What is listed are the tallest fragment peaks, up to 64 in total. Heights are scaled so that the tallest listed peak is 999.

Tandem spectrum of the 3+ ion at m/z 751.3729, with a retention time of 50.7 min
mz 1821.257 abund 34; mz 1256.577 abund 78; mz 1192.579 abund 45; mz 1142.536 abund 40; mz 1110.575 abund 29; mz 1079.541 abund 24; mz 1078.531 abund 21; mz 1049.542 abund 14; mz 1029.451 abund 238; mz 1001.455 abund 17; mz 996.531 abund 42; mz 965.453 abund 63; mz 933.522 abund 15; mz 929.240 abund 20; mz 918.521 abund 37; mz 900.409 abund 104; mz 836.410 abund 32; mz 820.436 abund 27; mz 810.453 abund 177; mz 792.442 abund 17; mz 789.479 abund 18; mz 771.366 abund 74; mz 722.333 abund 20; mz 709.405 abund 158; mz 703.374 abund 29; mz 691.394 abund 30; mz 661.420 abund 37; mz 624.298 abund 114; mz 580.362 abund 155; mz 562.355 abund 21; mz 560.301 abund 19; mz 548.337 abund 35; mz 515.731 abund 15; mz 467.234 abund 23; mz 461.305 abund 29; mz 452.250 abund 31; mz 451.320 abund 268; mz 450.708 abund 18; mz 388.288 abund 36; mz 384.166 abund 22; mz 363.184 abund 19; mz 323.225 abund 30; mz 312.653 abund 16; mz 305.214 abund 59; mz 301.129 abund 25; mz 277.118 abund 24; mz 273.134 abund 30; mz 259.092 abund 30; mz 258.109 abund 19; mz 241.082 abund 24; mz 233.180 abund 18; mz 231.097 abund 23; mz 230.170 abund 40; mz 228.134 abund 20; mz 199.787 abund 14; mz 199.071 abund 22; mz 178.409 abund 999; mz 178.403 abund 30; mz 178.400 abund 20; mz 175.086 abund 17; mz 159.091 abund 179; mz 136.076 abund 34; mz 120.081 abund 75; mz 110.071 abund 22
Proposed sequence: (tmtpro)-M(ox)GDFEEINWTEEK(tmtpro)
ID confidence: 99%
PTMs: a TMTpro tag on the N-terminus, oxidation on M1 and a TMTpro tag on K13
Precursor mass error: +0.2 ppm
Backbone bonds with an ion: 11 of 12
Protein match: GON-4-like protein (GON4L, Q3T8J9)
Taxon: Homo sapiens
Precursor neutral mass: 2251.097 Da
Residues the ladder does not order: G2-D3
Fragment matches: 451.320 (y1); 1029.451 (b6); 159.091 (imm W); 810.453 (y4); 709.405 (y3); 580.362 (y2); 624.298 (b3); 900.409 (b5); 1256.577 (b8); 120.081 (imm F); 771.366 (b4); 965.453 (b6-CH4SO); 305.214 (intact tag); 1192.579 (b8-CH4SO); 996.531 (y5); 1142.536 (b7); 836.410 (b5-CH4SO); 452.250 (b1); 259.092 (internal EE); 691.394 (y3-H2O); 273.134 (internal NW-CO); 1110.575 (y6); 301.129 (internal NW); 1079.541 (b7-CH4SO 13C); 277.118 (internal FE); 241.082 (internal EE-H2O); 231.097 (internal TE); 1078.531 (b7-CH4SO); 562.355 (y2-H2O); 228.134 (internal IN); 560.301 (b3-CH4SO); 1001.455 (a6); 792.442 (y4-H2O)

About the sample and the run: This sample is of Homo sapiens origin. Sample conditions: strain: HCT116; material: cell lysate; extract: soluble fraction after 48-58 °C heat gradient; multiplexed treatments: water control, O-acetyl-ADP-ribose, ADP-ribose, nicotinamide, NAD, AMP (1 mM each). Protease: trypsin. Spectra from Orbitrap Fusion Lumos, fragmentation method HCD.